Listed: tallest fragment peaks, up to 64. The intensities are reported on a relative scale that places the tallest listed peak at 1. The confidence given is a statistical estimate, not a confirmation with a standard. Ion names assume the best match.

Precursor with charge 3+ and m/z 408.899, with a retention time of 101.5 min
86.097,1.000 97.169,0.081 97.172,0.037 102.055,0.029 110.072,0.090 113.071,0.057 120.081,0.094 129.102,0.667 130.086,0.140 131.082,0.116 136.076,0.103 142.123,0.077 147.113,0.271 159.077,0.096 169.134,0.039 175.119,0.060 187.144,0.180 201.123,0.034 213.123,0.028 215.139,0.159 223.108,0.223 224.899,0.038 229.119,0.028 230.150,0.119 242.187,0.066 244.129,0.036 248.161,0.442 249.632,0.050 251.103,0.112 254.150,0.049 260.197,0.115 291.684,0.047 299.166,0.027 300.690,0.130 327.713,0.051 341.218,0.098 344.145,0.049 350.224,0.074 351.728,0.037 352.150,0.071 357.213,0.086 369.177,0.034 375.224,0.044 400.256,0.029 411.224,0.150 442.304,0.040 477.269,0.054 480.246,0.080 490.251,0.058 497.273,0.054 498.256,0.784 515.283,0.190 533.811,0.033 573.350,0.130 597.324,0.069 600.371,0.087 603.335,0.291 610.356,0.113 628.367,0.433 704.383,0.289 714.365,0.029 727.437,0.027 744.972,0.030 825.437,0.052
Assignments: 147.11 y1 | 248.16 y2 | 411.22 y3 | 498.26 y4 | 249.63 y4^2 | 597.32 y5 | 299.17 y5^2 | 825.44 y7 | 477.27 y8^2 | 533.81 y9^2 | 159.08 b2 | 400.26 b4 | 515.28 b5 | 628.37 b6 | 727.44 b7 | 129.10 y1-H2O | 130.09 y1-NH3 | 230.15 y2-H2O | 480.25 y4-H2O | 254.15 b3-H2O | 497.27 b5-H2O | 610.36 b6-H2O | 131.08 a2 | 600.37 a6 | 187.14 TI-CO internal | 201.12 DL-CO internal | 215.14 TI internal | 223.11 SY-CO internal | 229.12 DL internal | 242.19 IK internal | 244.13 KD internal | 251.10 SY internal | 352.15 SYT internal | 357.21 IKD internal | 86.10 imm. L/I | 136.08 imm. Y
Peptide candidates:
#1 GTIKDLVSYTK (confidence 0.99)
Modifications: none; Formula: C55H93N13O18; Monoisotopic mass: 1223.6762 Da; Protein match: Ubiquitin carboxyl-terminal hydrolase 7 (Usp7, Q9VYQ8); Order not fixed by the main ion series: G1-T2

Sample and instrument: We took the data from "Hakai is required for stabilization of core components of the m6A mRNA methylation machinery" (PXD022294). organism=Drosophila melanogaster. The sample: strain: S2R+; material: cells; genotype: control knockdown (lacZ dsRNA). Peptides were generated by digestion with trypsin. Fragmentation: HCD; instrument: Q Exactive Plus.